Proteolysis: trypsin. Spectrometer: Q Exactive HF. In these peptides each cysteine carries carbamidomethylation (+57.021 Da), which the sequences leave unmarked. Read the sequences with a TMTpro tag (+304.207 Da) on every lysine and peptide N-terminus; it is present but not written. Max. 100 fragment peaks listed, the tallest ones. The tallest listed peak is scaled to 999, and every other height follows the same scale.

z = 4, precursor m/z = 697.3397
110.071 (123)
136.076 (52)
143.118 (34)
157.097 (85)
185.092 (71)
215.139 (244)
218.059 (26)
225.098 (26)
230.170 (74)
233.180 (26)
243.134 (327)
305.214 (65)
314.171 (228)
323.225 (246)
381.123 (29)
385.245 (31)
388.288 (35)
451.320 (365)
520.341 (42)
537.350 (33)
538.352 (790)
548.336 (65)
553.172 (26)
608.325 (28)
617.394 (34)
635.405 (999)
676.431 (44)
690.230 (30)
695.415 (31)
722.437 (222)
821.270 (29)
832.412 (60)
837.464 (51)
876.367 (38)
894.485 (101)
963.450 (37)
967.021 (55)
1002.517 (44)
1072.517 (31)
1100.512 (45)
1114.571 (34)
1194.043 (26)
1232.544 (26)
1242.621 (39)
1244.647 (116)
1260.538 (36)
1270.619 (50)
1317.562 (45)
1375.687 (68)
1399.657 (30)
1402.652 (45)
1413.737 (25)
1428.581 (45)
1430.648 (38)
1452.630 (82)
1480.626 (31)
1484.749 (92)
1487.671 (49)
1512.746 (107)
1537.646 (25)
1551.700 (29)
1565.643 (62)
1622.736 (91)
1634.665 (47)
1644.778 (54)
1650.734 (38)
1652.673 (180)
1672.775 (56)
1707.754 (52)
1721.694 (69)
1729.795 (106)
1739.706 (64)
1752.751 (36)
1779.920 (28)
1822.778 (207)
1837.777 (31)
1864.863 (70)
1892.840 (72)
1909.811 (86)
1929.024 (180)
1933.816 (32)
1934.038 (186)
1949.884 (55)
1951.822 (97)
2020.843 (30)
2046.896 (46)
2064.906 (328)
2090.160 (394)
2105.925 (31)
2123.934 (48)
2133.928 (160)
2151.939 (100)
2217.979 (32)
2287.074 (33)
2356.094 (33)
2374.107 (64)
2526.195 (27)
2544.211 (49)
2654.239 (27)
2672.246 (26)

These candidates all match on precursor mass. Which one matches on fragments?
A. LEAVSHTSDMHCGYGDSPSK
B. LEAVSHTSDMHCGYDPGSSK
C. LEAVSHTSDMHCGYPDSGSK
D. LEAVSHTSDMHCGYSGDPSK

Candidate A. Series b and y, matched ions: 15 for A, 10 for B, 10 for C and 12 for D.

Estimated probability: 99%
Fragment annotation:
| m/z | ion |
|---|---|
| 110.071 | immonium H |
| 136.076 | immonium Y |
| 157.097 | internal SP-CO |
| 185.092 | internal SP |
| 218.059 | internal CG |
| 225.098 | internal SH |
| 305.214 | cleaved tag |
| 381.123 | internal CGY |
| 451.320 | y1 |
| 520.341 | y2-H2O |
| 538.352 | y2 |
| 617.394 | y3-H2O |
| 635.405 | y3 |
| 722.437 | y4 |
| 837.464 | y5 |
| 894.485 | y6 |
| 1114.571 | y8 |
| 1244.647 | b9 |
| 1375.687 | b10 |
| 1484.749 | a11 |
| 1512.746 | b11 |
| 1644.778 | a12 |
| 1672.775 | b12 |
| 1729.795 | b13 |
| 1949.884 | b15 |
| 2046.896 | b16-H2O |
| 2064.906 | b16 |
| 2123.934 | a17 |
| 2133.928 | b17-H2O |
| 2151.939 | b17 |